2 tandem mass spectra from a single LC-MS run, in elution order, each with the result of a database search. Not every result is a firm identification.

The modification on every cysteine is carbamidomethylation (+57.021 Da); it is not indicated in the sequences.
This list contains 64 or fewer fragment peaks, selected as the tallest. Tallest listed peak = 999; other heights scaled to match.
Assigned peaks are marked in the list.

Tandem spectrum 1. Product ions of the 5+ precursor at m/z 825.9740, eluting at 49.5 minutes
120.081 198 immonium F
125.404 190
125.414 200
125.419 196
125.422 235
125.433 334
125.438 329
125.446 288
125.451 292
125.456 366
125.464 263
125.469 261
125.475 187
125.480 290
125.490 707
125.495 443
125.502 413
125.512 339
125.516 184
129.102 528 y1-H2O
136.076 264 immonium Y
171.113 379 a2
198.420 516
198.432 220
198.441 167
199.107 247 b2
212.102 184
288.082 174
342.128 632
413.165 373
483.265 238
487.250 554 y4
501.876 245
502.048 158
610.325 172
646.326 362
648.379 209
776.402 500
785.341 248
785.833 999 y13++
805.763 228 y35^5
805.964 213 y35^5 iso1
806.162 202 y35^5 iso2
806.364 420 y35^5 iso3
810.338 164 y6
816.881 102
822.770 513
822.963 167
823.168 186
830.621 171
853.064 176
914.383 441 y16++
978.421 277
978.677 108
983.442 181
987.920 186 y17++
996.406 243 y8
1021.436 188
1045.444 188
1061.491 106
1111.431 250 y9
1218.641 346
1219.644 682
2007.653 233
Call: TPNGPNIDKKEEDLEDKNNFGAEPPHQN(+0.98)GECYPNEK - 0.60

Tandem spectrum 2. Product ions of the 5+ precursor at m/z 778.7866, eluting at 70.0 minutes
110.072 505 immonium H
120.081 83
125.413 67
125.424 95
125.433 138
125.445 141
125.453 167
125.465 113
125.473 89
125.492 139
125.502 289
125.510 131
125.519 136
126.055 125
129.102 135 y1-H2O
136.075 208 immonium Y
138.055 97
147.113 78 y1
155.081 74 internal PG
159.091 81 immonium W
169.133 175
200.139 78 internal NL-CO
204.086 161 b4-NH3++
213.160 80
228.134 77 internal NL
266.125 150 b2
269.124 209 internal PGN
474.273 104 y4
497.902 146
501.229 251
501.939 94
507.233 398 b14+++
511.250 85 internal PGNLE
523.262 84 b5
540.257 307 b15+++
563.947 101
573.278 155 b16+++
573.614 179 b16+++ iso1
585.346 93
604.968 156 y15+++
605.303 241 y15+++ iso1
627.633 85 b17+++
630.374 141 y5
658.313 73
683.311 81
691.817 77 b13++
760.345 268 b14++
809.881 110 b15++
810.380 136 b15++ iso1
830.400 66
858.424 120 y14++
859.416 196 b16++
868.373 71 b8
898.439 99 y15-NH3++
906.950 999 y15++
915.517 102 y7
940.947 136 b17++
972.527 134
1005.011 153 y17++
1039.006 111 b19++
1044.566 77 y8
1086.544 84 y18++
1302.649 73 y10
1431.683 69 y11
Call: HQGTVTEDKNNASHVVYPVPGNLEEEEWVRPVMK picked at isotope +1 - 0.90
Mods: none | Backbone bonds with an ion: 17 of 33

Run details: Sample species: Homo sapiens. Sample conditions: material: Burkitt lymphoma cells; extract: whole proteome; method: Q Exactive LC-MS/MS. The enzyme used for digestion was trypsin. Ion dissociation was performed by HCD.